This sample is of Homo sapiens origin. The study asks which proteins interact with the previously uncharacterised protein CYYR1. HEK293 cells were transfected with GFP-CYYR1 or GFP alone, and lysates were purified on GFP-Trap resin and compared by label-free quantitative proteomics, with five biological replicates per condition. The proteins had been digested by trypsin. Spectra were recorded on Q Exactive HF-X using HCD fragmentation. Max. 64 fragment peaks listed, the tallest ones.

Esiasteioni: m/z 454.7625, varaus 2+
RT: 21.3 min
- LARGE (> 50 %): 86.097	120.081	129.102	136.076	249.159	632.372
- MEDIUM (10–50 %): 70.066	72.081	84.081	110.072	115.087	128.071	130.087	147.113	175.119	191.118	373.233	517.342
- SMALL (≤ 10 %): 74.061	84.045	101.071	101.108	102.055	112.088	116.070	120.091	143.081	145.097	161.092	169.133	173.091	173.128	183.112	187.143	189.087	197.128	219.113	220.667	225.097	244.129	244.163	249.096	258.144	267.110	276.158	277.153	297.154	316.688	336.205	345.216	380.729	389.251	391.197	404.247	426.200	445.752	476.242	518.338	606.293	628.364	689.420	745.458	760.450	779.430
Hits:
#1 YIDKTIR: high
Chemical formula: C41H69N11O12; Matched intensity: 47%; Bond coverage: 5 of 6; Source protein: U6 snRNA-associated Sm-like protein LSm7 (LSM7, Q9UK45); Protein positions: 18-24; Observed mass: 907.510 Da; Stretches of unproven order: T5-I6
Labelled peaks:
ion	m/z
Imm-Y	136.076
Imm-L/I	86.097
a2	249.159
y5	632.372
Imm-K-NH3	84.081
y4	517.342
y1	175.119
y6++	373.233
y3	389.251
y6	745.458
b2	277.153
prec-H2O++	445.752
y5++	316.688
int DK	244.129
Imm-T	74.061
Imm-K	101.108
Imm-R-NH3	112.088